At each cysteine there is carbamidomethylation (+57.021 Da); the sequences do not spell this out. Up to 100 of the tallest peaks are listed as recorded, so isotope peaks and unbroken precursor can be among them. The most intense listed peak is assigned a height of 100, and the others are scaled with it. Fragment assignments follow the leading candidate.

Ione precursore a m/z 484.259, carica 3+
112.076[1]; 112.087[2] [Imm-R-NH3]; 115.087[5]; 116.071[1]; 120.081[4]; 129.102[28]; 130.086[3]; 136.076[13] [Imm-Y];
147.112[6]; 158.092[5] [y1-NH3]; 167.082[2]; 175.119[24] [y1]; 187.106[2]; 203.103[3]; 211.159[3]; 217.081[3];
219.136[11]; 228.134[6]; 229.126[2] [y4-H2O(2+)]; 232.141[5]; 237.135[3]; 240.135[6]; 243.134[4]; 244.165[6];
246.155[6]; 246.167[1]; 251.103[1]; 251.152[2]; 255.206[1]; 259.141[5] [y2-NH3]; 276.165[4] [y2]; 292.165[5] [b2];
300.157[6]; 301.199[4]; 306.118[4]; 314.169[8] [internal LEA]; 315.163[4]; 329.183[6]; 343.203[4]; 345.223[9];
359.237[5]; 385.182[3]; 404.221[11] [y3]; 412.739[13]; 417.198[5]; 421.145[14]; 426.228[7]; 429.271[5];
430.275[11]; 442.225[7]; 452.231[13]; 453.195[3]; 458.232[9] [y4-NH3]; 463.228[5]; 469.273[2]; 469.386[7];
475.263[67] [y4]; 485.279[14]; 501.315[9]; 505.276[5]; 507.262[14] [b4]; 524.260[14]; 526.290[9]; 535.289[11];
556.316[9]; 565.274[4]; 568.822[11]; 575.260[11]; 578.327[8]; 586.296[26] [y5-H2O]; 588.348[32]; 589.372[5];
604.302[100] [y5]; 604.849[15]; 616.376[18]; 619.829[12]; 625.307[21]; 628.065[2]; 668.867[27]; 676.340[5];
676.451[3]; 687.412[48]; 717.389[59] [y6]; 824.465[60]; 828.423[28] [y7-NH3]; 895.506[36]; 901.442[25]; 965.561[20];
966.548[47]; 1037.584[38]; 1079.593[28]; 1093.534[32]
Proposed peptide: YKTNVQLEAQTR
Match probability: 99%
Alternatives: none in contention
PTMs: none | Formula: C62H103N19O21 | Theoretical neutral mass: 1449.7576 Da | Bond coverage: 8 of 11 | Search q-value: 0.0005 | Source protein: AP-1 complex subunit gamma (CHLRE_16g676650v5, A0A2K3CVC5) | Precursor neutral mass: 1449.755 Da | Stretches of unproven order: Y1-K2, T3-N4, V5-Q6

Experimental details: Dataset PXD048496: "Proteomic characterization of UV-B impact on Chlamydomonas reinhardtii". Sample species: Chlamydomonas reinhardtii. The sample: material: cells, membrane-enriched pellet; treatment: UV-B; time: 16 h; medium: High Salt Medium. The digesting enzyme was trypsin. The mass spectrometer used for acquisition was Q Exactive HF.